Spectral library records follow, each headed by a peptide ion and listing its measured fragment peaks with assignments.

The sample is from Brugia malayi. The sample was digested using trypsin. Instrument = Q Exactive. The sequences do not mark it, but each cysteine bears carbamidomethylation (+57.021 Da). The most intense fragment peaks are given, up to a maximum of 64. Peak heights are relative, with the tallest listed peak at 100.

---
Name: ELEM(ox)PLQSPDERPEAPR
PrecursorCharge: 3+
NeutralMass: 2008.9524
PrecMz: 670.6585
peak_list:
- [101.071, 7, "immonium Q"]
- [102.055, 24, "a1"]
- [110.071, 9]
- [112.086, 3, "immonium R-NH3"]
- [115.086, 3]
- [120.080, 7]
- [129.065, 5]
- [129.101, 8]
- [136.075, 9]
- [141.065, 3]
- [153.101, 3]
- [167.081, 4, "int SP-H2O"]
- [175.118, 15, "y1"]
- [180.101, 3]
- [183.148, 16, "int PL-CO"]
- [185.090, 4, "int SP"]
- [185.163, 3]
- [195.075, 3]
- [196.059, 5]
- [197.127, 16]
- [211.143, 7, "int PL"]
- [213.085, 10, "int PD"]
- [213.158, 3]
- [215.137, 24, "a2"]
- [225.122, 9, "b2-H2O"]
- [227.101, 3, "int PE"]
- [243.132, 8, "b2"]
- [255.143, 5, "y2-NH3"]
- [259.073, 5, "int EM(ox)-H2O"]
- [277.083, 14, "int EM(ox)"]
- [326.168, 5]
- [339.200, 3, "int PLQ"]
- [343.206, 8, "y3"]
- [354.163, 13, "b3-H2O"]
- [363.204, 5, "y6++"]
- [372.174, 6, "b3"]
- [427.724, 30, "y7++"]
- [481.198, 3]
- [497.919, 4]
- [501.198, 11, "b4-H2O"]
- [512.243, 3, "int ERPE"]
- [519.208, 4, "b4"]
- [533.764, 10, "y9++"]
- [546.930, 8, "y14+++"]
- [569.299, 12, "y5"]
- [577.279, 27, "y10++"]
- [632.794, 4, "y11-NH3++"]
- [641.308, 19, "y11++"]
- [643.315, 6]
- [649.319, 5, "precursor-CH4SO+++"]
- [664.646, 3, "precursor-H2O+++"]
- [664.981, 5, "precursor-NH3+++"]
- [697.848, 9, "y12++"]
- [737.862, 6, "y13-NH3++"]
- [746.376, 100, "y13++"]
- [753.361, 3]
- [787.896, 3, "y14-CH4SO++"]
- [819.890, 12, "y14++"]
- [837.418, 3, "y7-NH3"]
- [852.411, 6, "y15-CH4SO++"]
- [854.444, 3, "y7"]
- [884.414, 4, "y15++"]
- [884.910, 6, "y15++ iso1"]
- [1049.490, 3, "y9-NH3"]
Reliability: 99%

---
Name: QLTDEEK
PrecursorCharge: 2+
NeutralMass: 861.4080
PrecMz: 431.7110
peak_list:
- [101.071, 13, "a1"]
- [102.055, 28, "immonium E"]
- [129.065, 27]
- [129.102, 68, "y1-H2O"]
- [130.049, 3]
- [130.086, 52, "y1-NH3"]
- [141.065, 16]
- [147.112, 56, "y1"]
- [152.106, 7]
- [159.076, 4]
- [169.133, 7]
- [171.076, 12]
- [181.060, 5]
- [187.143, 5]
- [189.086, 8, "int TD-CO"]
- [195.112, 4]
- [196.144, 72]
- [197.128, 97]
- [199.070, 9, "int TD-H2O"]
- [208.952, 7]
- [210.949, 6]
- [213.122, 5]
- [214.154, 22, "a2"]
- [217.081, 43, "int TD"]
- [224.138, 29, "b2-H2O"]
- [225.122, 23, "b2-NH3"]
- [231.097, 3, "int EE-CO"]
- [240.133, 17]
- [241.081, 5, "int EE-H2O"]
- [242.149, 7, "b2"]
- [245.076, 17, "int DE"]
- [258.143, 46, "y2-H2O"]
- [259.091, 7, "int EE"]
- [276.154, 32, "y2"]
- [302.133, 4, "y5-H2O++"]
- [311.138, 10, "y5++"]
- [320.917, 4]
- [325.185, 7, "b3-H2O"]
- [326.169, 8, "b3-NH3"]
- [328.113, 4, "int TDE-H2O"]
- [344.975, 6]
- [346.123, 14, "int TDE"]
- [351.201, 7]
- [361.024, 3]
- [369.176, 6]
- [387.185, 39, "y3-H2O"]
- [395.190, 3]
- [405.197, 19, "y3"]
- [413.699, 5]
- [414.190, 12]
- [422.202, 5]
- [422.704, 100, "precursor-H2O++"]
- [440.212, 39, "b4-H2O"]
- [475.164, 5, "int TDEE"]
- [491.255, 5]
- [502.213, 7, "y4-H2O"]
- [520.222, 44, "y4"]
- [541.259, 6]
- [569.253, 18, "b5-H2O"]
- [603.257, 10, "y5-H2O"]
- [621.269, 62, "y5"]
- [698.295, 6, "b6-H2O"]
- [716.299, 3, "b6"]
- [734.351, 8, "y6"]
Reliability: 99%

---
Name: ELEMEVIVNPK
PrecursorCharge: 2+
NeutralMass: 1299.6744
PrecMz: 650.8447
peak_list:
- [101.071, 8]
- [102.055, 68, "a1"]
- [104.053, 15, "immonium M"]
- [110.071, 10]
- [120.081, 21]
- [129.066, 11]
- [129.102, 31, "y1-H2O"]
- [130.086, 18, "y1-NH3"]
- [136.075, 26]
- [141.066, 7]
- [142.061, 7]
- [147.113, 30, "y1"]
- [158.092, 7]
- [167.045, 10]
- [167.081, 20]
- [175.118, 16]
- [183.113, 7]
- [184.071, 23]
- [185.092, 7]
- [185.165, 18, "int VI-CO"]
- [195.040, 9]
- [197.128, 62]
- [201.098, 8]
- [201.122, 13, "int EV-CO"]
- [212.066, 22]
- [213.159, 15, "int VI"]
- [214.118, 7, "int VN"]
- [215.139, 100, "a2"]
- [218.150, 9]
- [225.123, 36, "b2-H2O"]
- [226.154, 15, "y2-H2O"]
- [229.093, 52]
- [229.118, 19, "int EV"]
- [233.095, 18, "int EM-CO"]
- [243.079, 12, "int EM-H2O"]
- [243.133, 38, "b2"]
- [244.092, 11]
- [244.165, 78, "y2"]
- [261.090, 44, "int EM"]
- [283.139, 7]
- [289.186, 8]
- [313.187, 7]
- [328.160, 15]
- [341.181, 19, "y3-NH3"]
- [342.201, 9, "int EVI"]
- [354.165, 36, "b3-H2O"]
- [358.207, 42, "y3"]
- [360.157, 12, "int MEV"]
- [372.121, 12, "int EME-H2O"]
- [372.176, 20, "b3"]
- [390.132, 15, "int EME"]
- [418.229, 7]
- [457.276, 27, "y4"]
- [471.190, 9]
- [485.203, 8, "b4-H2O"]
- [570.360, 36, "y5"]
- [614.247, 11, "b5-H2O"]
- [669.427, 42, "y6"]
- [775.399, 9]
- [798.469, 38, "y7"]
- [929.510, 29, "y8"]
- [938.466, 7]
- [1058.555, 20, "y9"]
- [1091.540, 7]
Reliability: 99%

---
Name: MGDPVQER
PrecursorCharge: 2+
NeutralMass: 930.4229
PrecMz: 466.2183
peak_list:
- [101.071, 12, "immonium Q"]
- [102.055, 5, "immonium E"]
- [104.053, 82, "immonium M"]
- [111.297, 3]
- [112.087, 9, "immonium R-NH3"]
- [112.471, 4]
- [115.087, 7]
- [116.071, 12]
- [117.809, 3]
- [120.081, 11]
- [123.241, 3]
- [124.040, 18]
- [129.065, 3]
- [129.102, 8]
- [136.076, 4]
- [143.081, 7]
- [143.118, 4]
- [147.113, 7]
- [149.023, 7]
- [158.093, 10, "y1-NH3"]
- [161.074, 6, "a2"]
- [167.081, 4]
- [169.134, 14, "int PV-CO"]
- [173.092, 6]
- [175.119, 32, "y1"]
- [181.061, 7]
- [185.092, 7]
- [188.038, 7]
- [189.070, 12, "b2"]
- [197.129, 13, "int PV"]
- [198.087, 4]
- [199.181, 7]
- [201.123, 6]
- [211.108, 4]
- [225.988, 4]
- [228.135, 5, "int VQ"]
- [245.495, 4]
- [262.151, 4]
- [269.125, 4]
- [304.096, 13, "b3"]
- [312.156, 5, "int DPV"]
- [314.674, 28, "y5++"]
- [318.618, 4]
- [325.187, 8, "int PVQ"]
- [339.436, 4]
- [397.183, 8]
- [402.532, 4]
- [420.219, 5]
- [432.220, 16, "y3"]
- [432.255, 4]
- [531.288, 14, "y4"]
- [611.312, 7, "y5-NH3"]
- [628.342, 100, "y5"]
- [743.367, 8, "y6"]
- [747.379, 5]
- [800.389, 33, "y7"]
- [933.618, 4]
Reliability: 99%

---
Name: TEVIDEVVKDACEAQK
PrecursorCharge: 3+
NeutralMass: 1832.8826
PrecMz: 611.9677
peak_list:
- [101.071, 19, "immonium Q"]
- [102.055, 21, "immonium E"]
- [104.053, 31]
- [110.071, 6]
- [112.076, 8]
- [112.112, 10]
- [126.055, 6]
- [129.102, 48, "y1-H2O"]
- [129.139, 6]
- [130.065, 17]
- [130.086, 16, "y1-NH3"]
- [132.081, 5]
- [133.043, 16, "immonium C(cam)"]
- [136.076, 5]
- [140.070, 36]
- [141.066, 7]
- [147.113, 17, "y1"]
- [159.076, 7]
- [159.091, 37]
- [160.079, 11]
- [168.065, 18]
- [183.113, 10]
- [185.092, 17]
- [185.164, 17, "int VI-CO"]
- [186.076, 7]
- [197.128, 6]
- [201.123, 24, "int EV-CO"]
- [203.102, 100, "a2"]
- [203.121, 10]
- [203.223, 8]
- [204.086, 6]
- [213.159, 10, "int VI"]
- [215.139, 8]
- [217.082, 11, "int DE-CO"]
- [229.118, 32, "int EV"]
- [231.097, 79, "b2"]
- [245.076, 25, "int DE"]
- [257.160, 7, "y2-H2O"]
- [258.144, 12, "y2-NH3"]
- [307.143, 8]
- [319.106, 6]
- [328.186, 8, "int VID"]
- [330.165, 12, "b3"]
- [344.144, 14, "int DEV"]
- [346.208, 6, "y3"]
- [358.160, 10, "int IDE"]
- [364.164, 18]
- [457.228, 10, "int EVID"]
- [465.212, 22]
- [578.294, 9]
- [585.610, 6]
- [638.812, 9, "y11++"]
- [696.326, 20, "y12++"]
- [707.337, 18]
- [752.867, 39, "y13++"]
- [802.401, 92, "y14++"]
- [806.406, 16]
- [821.344, 14, "y7"]
- [858.426, 10]
- [866.923, 8, "y15++"]
- [867.421, 9, "y15++ iso1"]
- [937.446, 7]
- [949.441, 15, "y8"]
- [1048.504, 9, "y9"]
Reliability: 99%